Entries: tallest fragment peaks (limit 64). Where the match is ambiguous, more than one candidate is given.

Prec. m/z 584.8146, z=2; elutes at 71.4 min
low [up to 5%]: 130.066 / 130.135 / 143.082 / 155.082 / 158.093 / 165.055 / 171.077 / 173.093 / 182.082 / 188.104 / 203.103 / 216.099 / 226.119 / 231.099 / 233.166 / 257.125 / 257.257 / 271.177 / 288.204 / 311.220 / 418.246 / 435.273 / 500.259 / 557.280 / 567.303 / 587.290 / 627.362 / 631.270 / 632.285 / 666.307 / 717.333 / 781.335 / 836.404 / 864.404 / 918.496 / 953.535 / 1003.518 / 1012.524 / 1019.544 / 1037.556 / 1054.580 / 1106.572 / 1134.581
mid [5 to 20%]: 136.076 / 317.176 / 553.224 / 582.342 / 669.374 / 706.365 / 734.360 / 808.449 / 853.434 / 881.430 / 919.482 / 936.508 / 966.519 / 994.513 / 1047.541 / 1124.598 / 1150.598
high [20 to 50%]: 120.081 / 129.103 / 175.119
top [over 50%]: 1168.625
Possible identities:
  NTQRSFFLR 0.99
PTMs: none
Explained intensity: 64%
Backbone bonds with an ion: 7 of 8
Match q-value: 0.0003
From protein: Hypoxia-inducible factor 1-alpha (HIF1A, Q16665)
Protein positions: 162-170
Measured neutral mass: 1167.615 Da
Fragment matches: 120.081 = imm. F; 158.093 = y1-NH3; 175.119 = y1; 188.104 = a2; 216.099 = b2; 271.177 = y2-NH3; 288.204 = y2; 418.246 = y3-NH3; 435.273 = y3; 500.259 = b4; 582.342 = y4; 587.290 = b5; 669.374 = y5; 706.365 = a6; 717.333 = b6-NH3; 734.360 = b6; 808.449 = y6-NH3; 853.434 = a7; 864.404 = b7-NH3; 881.430 = b7; 936.508 = y7-NH3; 953.535 = y7; 966.519 = a8; 994.513 = b8; 1037.556 = y8-NH3; 1054.580 = y8; 1168.625 = parent

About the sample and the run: Material from Homo sapiens was analysed. Frozen tumor tissue homogenized in CHAPS lysis buffer; MHC I complexes immunoprecipitated with W6/32 antibody beads, acid-eluted, peptides desalted on C18 stage tips; label-free nanoLC-MS/MS (C18, positive mode) on Q Exactive HF or Orbitrap Exploris 480. Sample conditions: material: lung tumor tissue; clinical group: non-small cell lung carcinoma; extract: MHC class I immunoprecipitation (W6/32), eluted peptides. The peptides were not produced by a protease digestion step.